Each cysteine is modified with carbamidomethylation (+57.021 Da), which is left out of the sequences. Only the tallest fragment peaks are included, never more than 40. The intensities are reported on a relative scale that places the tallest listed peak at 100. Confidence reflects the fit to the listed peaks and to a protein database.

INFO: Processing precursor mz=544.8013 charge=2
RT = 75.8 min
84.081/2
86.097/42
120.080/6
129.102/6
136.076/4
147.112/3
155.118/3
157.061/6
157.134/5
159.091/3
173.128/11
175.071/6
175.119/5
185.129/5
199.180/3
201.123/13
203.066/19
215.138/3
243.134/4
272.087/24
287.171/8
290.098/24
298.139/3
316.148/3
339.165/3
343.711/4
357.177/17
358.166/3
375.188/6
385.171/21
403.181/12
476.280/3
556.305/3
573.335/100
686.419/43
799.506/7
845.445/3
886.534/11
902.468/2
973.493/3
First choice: SDSILPSITR
Certainty: confident
Formula: C46H81N13O17
Monoisotopic mass: 1087.5873 Da
Error: +0.7 ppm
Matched intensity: 82%
Backbone bonds with an ion: 6 of 9
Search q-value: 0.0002
Precursor neutral mass: 1087.588 Da
Order taken from the database: S1-D2, S7-T9
Fragment annotation:
- 86.097: imm L/I
- 173.128: internal SI-CO
- 175.071: a2
- 175.119: y1
- 201.123: internal SI
- 203.066: b2
- 215.138: internal IT
- 272.087: b3-H2O
- 287.171: y5++
- 290.098: b3
- 298.139: internal DSI-H2O
- 316.148: internal DSI
- 343.711: y6++
- 375.188: a4
- 385.171: b4-H2O
- 403.181: b4
- 476.280: y4
- 556.305: y5-NH3
- 573.335: y5
- 686.419: y6
- 799.506: y7
- 886.534: y8

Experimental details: The proteins underwent trypsin digestion.